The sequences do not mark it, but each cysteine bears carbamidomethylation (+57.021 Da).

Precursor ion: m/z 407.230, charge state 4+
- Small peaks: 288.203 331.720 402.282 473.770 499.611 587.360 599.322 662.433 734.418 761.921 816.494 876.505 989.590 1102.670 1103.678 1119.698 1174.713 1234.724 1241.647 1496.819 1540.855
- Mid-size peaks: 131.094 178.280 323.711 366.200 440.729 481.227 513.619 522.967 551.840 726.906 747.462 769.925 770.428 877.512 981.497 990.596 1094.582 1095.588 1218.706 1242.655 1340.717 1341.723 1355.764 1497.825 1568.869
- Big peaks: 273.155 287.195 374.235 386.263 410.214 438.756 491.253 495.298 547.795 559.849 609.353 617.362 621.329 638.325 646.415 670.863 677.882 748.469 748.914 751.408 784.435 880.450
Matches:
1. ASPHDILETIFVRK, 99%
Molecular formula: C74H120N20O21
Calculated monoisotopic mass: 1624.8937 Da
Matched intensity: 83%
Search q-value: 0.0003
Observed mass: 1624.891 Da
Order not shown by the fragments: S2-P3
Fragment matches:
- 495.298: z8^2+
- 609.353: z10^2+
- 670.863: c12^2+
- 374.235: z6^2+
- 410.214: c4
- 638.325: c6
- 748.914: c13^2+
- 547.795: c10^2+
- 287.195: z2
- 880.450: c8
- 438.756: z7^2+
- 621.329: c11^2+
- 751.408: c7
- 386.263: z3
- 491.253: c9^2+
- 677.882: z11^2+
- 273.155: c3
- 646.415: z5
- 748.469: z6+1
- 990.596: z8+1
- 1218.706: z10+1
- 747.462: z6
- 770.428: z13^2+ M+1
- 131.094: z1
- 981.497: c9
- 877.512: z7+1
- 551.840: z9^2+
- 323.711: z5^2+
- 440.729: c8^2+
- 1355.764: z11+1
- 769.925: z13^2+
- 513.619: z13^3+
- 1340.717: c12
- 1094.582: c10
- 1103.678: z9+1
- 1496.819: c13
- 499.611: c13^3+
- 402.282: y3
- 876.505: z7
- 1102.670: z9
- 1241.647: c11
- 288.203: z2+1
- 662.433: y5
- 989.590: z8

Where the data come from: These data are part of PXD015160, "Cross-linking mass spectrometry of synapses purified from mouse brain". The sample derives from Mus musculus. Experimental condition: material: hippocampal synaptosomes; treatment: DSSO cross-linking. The proteins underwent trypsin digestion. The measurements used LTQ Orbitrap as the mass spectrometer and ETD for fragmentation.